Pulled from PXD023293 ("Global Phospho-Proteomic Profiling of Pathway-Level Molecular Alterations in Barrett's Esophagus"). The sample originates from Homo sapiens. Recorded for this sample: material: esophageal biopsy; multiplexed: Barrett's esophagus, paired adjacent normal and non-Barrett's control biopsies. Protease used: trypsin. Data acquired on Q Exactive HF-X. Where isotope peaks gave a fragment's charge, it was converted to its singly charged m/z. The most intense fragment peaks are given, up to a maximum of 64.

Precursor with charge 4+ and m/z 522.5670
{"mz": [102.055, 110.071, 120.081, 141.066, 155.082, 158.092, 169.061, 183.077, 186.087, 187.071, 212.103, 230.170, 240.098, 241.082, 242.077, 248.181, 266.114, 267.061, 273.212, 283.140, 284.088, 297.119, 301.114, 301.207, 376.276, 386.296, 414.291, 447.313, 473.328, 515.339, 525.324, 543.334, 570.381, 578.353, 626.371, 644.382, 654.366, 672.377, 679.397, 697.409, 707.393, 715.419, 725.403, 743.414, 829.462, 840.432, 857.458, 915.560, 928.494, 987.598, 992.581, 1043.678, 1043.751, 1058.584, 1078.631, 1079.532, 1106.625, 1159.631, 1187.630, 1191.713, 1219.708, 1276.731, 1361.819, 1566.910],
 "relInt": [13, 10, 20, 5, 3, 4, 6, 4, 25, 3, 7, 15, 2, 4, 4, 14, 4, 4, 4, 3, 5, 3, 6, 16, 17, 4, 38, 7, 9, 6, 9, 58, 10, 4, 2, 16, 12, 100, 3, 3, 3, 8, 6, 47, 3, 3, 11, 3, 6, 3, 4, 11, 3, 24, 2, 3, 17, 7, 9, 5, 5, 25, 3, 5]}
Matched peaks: 376.276 y1 +K(tmt), 473.328 y2 +P, 570.381 y3 +P, 992.581 b4, 1106.625 b5 +N, 1219.708 b6 +L, 1276.731 b7 +G, 1078.631 a5, 1191.713 a6, 102.055 imm. E, 120.081 imm. F, 230.170 tag ion
Proposed sequence: (tmt)-EK(tmt)FENLGIQPPK(tmt)
Probability correct: 99%
Monoisotopic mass: 2086.2395 Da
Mass error: -0.3 ppm
Explained intensity: 21%
Cleavages seen: 7 of 11
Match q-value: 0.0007
Organism: Homo sapiens
Precursor neutral mass: 2086.239 Da
Order not shown by the fragments: E1-E4, I8-Q9